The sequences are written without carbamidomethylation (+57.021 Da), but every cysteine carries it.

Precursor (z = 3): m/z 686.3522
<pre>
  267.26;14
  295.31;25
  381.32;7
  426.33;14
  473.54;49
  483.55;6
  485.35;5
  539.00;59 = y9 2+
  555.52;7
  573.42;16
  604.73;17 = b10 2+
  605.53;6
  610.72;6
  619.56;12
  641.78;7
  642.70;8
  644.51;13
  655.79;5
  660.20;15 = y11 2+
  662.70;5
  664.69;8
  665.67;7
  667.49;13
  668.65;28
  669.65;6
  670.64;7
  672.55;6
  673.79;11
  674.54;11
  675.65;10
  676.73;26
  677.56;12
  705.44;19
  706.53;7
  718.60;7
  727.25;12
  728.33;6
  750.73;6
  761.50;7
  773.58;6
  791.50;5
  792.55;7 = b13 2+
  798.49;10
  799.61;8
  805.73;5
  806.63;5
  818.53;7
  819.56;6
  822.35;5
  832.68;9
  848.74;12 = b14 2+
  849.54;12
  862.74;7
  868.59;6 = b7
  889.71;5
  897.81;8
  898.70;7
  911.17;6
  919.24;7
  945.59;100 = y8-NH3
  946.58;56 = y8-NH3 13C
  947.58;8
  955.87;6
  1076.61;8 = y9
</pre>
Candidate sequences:
- HLNNPYEINLMDELTLK (0.90)
Elemental formula: C91H145N23O29S
Monoisotopic mass: 2056.0299 Da
Precursor mass error: +2.4 ppm
Share of listed intensity explained: 34%
Cleavages seen: 6 of 16
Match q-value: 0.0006
From protein: RNA helicase (A0A8W8LI13)
Position in protein: 245-261
Protein's organism: Magallana gigas
Neutral mass: 2056.035 Da
Order taken from the database: H1-Y6, N9-L10, M11-E13, T15-K17

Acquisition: Sample source (organism): Magallana gigas. Sample details: material: gill mitochondria; extract: phosphoprotein-enriched mitochondrial proteins. The peptides result from digestion with trypsin. Fragment m/z values are accurate only to about 0.5.